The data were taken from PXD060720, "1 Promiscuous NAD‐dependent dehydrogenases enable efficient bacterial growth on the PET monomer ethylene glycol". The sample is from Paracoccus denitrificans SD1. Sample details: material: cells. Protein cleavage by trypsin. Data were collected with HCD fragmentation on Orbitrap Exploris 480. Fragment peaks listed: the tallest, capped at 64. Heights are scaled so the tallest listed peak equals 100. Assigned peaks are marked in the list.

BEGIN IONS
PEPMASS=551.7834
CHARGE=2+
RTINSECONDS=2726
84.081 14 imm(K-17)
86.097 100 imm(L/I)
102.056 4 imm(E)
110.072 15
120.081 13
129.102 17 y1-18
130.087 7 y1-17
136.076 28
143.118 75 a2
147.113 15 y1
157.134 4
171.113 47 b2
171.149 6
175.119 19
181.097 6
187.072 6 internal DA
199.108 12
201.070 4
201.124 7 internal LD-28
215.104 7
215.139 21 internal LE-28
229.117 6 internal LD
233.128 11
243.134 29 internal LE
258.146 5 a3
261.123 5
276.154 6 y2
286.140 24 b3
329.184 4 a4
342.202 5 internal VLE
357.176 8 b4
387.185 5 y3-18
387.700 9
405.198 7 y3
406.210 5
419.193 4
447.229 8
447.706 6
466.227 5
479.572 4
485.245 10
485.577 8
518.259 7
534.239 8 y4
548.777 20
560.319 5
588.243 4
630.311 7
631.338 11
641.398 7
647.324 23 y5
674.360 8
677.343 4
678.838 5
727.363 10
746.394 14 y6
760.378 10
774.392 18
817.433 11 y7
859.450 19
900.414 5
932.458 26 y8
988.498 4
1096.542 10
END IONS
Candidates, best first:
- GLDAVLEEEK - 99%
Modified residues: none | Theoretical neutral mass: 1101.5554 Da | Error: -2.8 ppm | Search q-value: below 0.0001 | Source protein: Tetratricopeptide TPR_2 repeat protein (Pden_0424, A1AZ44) | Protein's organism: Paracoccus denitrificans | Observed mass: 1101.552 Da